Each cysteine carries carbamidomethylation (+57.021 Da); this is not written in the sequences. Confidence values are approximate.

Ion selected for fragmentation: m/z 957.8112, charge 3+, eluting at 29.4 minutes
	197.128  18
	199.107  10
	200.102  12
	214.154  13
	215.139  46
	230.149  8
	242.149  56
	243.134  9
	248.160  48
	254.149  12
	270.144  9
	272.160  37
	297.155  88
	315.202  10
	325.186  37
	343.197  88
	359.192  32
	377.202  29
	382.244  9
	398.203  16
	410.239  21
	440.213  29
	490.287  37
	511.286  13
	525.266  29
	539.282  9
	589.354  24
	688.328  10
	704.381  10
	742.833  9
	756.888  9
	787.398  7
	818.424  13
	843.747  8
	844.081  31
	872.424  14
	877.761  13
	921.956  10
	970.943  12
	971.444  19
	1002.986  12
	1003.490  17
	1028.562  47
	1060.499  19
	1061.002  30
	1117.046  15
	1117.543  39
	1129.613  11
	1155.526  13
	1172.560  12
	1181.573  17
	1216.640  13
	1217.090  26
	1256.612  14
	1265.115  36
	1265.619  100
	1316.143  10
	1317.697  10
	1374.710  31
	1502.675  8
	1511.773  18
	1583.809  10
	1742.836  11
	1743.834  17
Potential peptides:
1. AGITPAQIDYVCAHGTSTPLNDVIETK 0.99
Molecular formula: C124H199N33O43S; Precursor mass error: -0.1 ppm; Matched intensity: 82%; Bonds covered: 18 of 26; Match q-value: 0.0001; Order taken from the database: A1-I3, P5-A6, Y10-A13, P19-L20, T26-K27
Ions assigned: [(197.128, "int. IT-H2O"), (199.107, "int. TP"), (200.102, "int. AQ"), (214.154, "a3"), (215.139, "int. IT"), (230.149, "y2-H2O"), (242.149, "b3"), (243.134, "int. IE"), (248.160, "y2"), (254.149, "int. GIT-H2O"), (270.144, "int. TPA"), (272.160, "int. GIT"), (297.155, "int. PAQ"), (315.202, "a4"), (325.186, "b4-H2O"), (343.197, "b4"), (359.192, "y3-H2O"), (377.202, "y3"), (398.203, "int. TPAQ"), (410.239, "int. PAQI"), (440.213, "int. PLND"), (490.287, "y4"), (511.286, "b6"), (525.266, "int. PAQID"), (539.282, "int. PLNDV"), (589.354, "y5"), (688.328, "int. PAQIDY"), (704.381, "y6"), (818.424, "y7"), (1002.986, "y18^2+"), (1003.490, "y18^2+ 13C"), (1028.562, "y9"), (1060.499, "y19^2+"), (1061.002, "y19^2+ 13C"), (1117.046, "y20^2+"), (1117.543, "y20^2+ 13C"), (1129.613, "y10"), (1172.560, "y21-NH3^2+"), (1216.640, "y11"), (1256.612, "y23-NH3^2+"), (1265.115, "y23^2+"), (1265.619, "y23^2+ 13C"), (1317.697, "y12"), (1374.710, "y13"), (1511.773, "y14")]

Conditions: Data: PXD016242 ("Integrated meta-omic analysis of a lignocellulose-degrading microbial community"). The sample: organism: SEM1b microbial consortium (Ruminiclostridium thermocellum, Coprothermobacter proteolyticus, Methanothermobacter thermautotrophicus and others); material: cells from culture; medium: spruce cellulose medium; time: 18 h. The protease here was trypsin. For these measurements the instrument was Q Exactive and fragmentation was done by HCD.